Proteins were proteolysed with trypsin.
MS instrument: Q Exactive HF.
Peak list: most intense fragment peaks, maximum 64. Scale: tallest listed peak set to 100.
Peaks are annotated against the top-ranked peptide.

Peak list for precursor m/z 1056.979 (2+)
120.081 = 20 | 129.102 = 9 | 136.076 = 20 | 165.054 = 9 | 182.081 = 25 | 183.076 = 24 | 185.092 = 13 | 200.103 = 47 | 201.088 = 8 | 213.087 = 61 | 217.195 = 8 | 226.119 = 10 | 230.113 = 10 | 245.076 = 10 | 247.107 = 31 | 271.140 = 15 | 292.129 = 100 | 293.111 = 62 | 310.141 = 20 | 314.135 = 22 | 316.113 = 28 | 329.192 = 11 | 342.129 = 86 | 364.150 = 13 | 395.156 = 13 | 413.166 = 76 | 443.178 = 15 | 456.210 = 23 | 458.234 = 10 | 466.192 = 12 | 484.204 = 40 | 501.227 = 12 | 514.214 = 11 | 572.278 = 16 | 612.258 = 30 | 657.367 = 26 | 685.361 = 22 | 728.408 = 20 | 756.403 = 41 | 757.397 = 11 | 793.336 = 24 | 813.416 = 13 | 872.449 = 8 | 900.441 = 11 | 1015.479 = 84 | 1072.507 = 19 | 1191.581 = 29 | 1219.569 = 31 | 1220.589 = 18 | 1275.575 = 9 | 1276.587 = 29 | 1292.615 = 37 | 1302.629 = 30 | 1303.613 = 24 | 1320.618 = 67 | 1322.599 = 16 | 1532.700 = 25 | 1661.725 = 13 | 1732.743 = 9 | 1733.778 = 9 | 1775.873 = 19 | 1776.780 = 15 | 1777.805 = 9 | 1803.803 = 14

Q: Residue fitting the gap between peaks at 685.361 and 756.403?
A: Taking the difference yields 71.042, in agreement with alanine (A), residue mass 71.037.

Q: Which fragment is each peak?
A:
182.081: y1
310.141: y2
793.336: y7
329.192: b3
458.234: b4
572.278: b5
685.361: b6
756.403: b7
813.416: b8
900.441: b9
1015.479: b10
1072.507: b11
1219.569: b12
1320.618: b13
1532.700: b15
1661.725: b16
1803.803: b18
292.129: y2-H2O
293.111: y2-NH3
364.150: y3-NH3
657.367: a6
728.408: a7
1191.581: a12
1292.615: a13
271.140: int. AAQ
314.135: int. TPD
316.113: int. DEA
342.129: int. PDE
413.166: int. PDEA
443.178: int. TPDE
484.204: int. PDEAA
612.258: int. PDEAAQ
120.081: immonium F
136.076: immonium Y

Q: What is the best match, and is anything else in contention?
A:
- TARENLAGSDGFTPDEAAQY 0.99